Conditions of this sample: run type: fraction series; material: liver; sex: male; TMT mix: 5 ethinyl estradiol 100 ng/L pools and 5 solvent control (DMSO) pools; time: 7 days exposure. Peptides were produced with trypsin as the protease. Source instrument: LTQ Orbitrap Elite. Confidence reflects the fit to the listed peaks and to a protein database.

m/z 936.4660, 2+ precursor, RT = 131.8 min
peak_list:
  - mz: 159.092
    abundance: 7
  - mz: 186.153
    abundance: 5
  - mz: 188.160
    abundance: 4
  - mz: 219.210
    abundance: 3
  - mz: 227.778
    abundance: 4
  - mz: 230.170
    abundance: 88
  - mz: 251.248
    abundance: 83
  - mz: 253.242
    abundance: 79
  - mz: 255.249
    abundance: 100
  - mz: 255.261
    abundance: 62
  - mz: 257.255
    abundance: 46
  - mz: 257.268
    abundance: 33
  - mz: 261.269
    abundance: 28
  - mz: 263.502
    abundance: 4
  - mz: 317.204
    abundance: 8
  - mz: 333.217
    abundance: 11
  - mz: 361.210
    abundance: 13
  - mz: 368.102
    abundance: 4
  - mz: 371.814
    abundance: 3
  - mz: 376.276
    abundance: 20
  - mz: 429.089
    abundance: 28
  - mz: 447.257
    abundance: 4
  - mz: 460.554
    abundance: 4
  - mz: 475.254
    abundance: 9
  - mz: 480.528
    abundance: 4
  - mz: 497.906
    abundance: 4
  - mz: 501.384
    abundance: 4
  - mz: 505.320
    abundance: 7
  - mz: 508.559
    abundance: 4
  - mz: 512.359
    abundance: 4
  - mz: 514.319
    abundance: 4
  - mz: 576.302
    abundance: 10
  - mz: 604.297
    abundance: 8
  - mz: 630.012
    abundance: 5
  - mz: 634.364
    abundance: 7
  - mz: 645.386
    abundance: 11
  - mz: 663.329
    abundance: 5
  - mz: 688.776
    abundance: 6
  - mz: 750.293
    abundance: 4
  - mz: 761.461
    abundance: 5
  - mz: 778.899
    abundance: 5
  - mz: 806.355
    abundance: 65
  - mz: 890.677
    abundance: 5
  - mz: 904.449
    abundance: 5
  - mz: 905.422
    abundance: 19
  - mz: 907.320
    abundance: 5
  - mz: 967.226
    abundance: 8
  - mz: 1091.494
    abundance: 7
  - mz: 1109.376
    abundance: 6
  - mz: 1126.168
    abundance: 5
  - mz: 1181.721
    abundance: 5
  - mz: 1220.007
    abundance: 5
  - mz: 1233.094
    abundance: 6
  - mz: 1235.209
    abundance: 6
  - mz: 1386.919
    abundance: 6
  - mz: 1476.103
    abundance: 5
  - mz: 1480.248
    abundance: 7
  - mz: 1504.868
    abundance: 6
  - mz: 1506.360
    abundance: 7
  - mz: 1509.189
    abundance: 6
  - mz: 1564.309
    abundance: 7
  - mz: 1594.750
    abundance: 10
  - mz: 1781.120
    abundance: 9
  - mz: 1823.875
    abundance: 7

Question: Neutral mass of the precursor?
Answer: The neutral mass is 1870.917 Da, from (m/z − 1.00728) × 2.

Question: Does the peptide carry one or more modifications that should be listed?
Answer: Yes, record a TMT 6/10/11-plex tag on the N-terminus and a TMT 6/10/11-plex tag on K11.

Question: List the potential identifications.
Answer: [+229.1629]-MNESDVWFEEK[+229.1629]
Estimated confidence: very high, 99%

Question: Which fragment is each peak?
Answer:
imm. W	159.09
whole tag	230.17
a1	333.22
b1	361.21
y1	376.28
a2	447.26
b2	475.25
y2	505.32
a3	576.30
b3	604.30
y3	634.36
b5	806.36
b6	905.42
b7	1091.49

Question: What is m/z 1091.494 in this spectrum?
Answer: The ion b7 gives the peak at m/z 1091.494; it corresponds to the first 7 residues (MNESDVW), charge 1+.

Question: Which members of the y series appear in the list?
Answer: y1, y2 and y3.